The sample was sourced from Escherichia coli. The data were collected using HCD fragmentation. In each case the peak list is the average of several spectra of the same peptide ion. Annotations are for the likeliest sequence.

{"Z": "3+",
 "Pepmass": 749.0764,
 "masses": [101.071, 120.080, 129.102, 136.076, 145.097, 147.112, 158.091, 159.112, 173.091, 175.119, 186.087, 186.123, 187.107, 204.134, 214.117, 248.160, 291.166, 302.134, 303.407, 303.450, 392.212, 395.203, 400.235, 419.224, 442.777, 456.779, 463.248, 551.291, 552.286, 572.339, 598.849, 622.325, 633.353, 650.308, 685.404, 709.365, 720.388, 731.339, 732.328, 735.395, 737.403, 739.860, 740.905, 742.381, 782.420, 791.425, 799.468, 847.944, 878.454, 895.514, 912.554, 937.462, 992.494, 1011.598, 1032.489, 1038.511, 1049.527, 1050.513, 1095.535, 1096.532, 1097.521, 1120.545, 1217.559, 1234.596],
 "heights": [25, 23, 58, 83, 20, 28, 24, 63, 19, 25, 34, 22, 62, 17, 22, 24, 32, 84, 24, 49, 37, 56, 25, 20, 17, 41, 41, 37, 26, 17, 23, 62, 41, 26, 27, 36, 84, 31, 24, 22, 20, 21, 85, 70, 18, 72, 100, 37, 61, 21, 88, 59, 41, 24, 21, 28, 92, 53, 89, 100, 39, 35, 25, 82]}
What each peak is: 147.112 (y1 +K), 204.134 (y2 +G), 291.166 (y3 +S), 392.212 (y4 +T), 463.248 (y5 +A), 633.353 (y7 +GL), 720.388 (y8 +S), 791.425 (y9 +A), 878.454 (y10 +S), 992.494 (y11 +N), 1049.527 (y12 +G), 1120.545 (y13 +A), 1234.596 (y14 +N), 173.091 (b2 +AT), 572.339 (b6), 799.468 (b8 +LN), 400.235 (b8++), 912.554 (b9 +L), 456.779 (b9++), 598.849 (b12++ +VNA), 129.102 (y1-H2O), 186.123 (y2-H2O), 187.107 (y2-NH3), 1032.489 (y12-NH3), 1217.559 (y14-NH3), 895.514 (b9-NH3), 145.097 (a2), 158.091 (internal NA-CO), 186.087 (internal NA), 214.117 (internal VN), 1050.513 (y12 13C)
Likeliest peptide: ATGKTILNLVNAGNSASGLATSGK (99%)
Chemical formula: C94H165N29O34 | Intensity explained: 49% | Bond coverage: 17 of 23 | Species: Escherichia coli